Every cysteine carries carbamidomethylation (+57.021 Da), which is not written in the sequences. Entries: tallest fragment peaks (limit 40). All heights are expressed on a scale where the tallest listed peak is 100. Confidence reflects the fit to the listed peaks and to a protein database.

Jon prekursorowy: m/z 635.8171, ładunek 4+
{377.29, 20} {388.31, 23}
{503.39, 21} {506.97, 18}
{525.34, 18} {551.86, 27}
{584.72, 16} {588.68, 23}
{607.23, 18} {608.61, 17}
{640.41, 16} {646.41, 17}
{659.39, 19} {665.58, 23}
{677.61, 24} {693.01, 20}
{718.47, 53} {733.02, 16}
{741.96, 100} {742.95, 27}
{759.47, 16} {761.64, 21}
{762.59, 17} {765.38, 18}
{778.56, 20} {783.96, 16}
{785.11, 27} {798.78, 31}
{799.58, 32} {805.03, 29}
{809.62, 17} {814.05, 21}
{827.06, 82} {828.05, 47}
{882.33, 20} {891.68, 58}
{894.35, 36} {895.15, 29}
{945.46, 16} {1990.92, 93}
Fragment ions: y6++ = 377.29, y3 = 388.31, y4 = 503.39, y14+++ = 551.86, y5 = 640.41, b6 = 646.41, y11++ = 677.61, b19+++ = 718.47, y12-H2O++ = 733.02, y12++ or y19+++ = 741.96, b7 = 759.47, b14++ = 765.38, y20+++ = 785.11, y13++ = 798.78, y21+++ = 814.05, y14++ = 827.06, y7 = 882.33, y15++ = 891.68, b16++ = 894.35, b9 = 945.46
ID: TSEKEALEGIEARDEEIHDLQK
Reliability: 99%
PTMs: none; Calculated mass: 2539.2402 Da; Precursor error: -0.4 ppm; Matched intensity: 55%; Bond coverage: 13 of 21; From protein: Flagellar attachment zone protein 1 (TCDM_07343, V5BAB9)

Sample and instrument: The origin of the sample is Trypanosoma cruzi Dm28c. The sample: strain: Dm28c; genotype: wild type. Cleaved with trypsin. MS used: LTQ Orbitrap XL ETD. Low-resolution MS/MS; allow 0.5 m/z on fragment masses.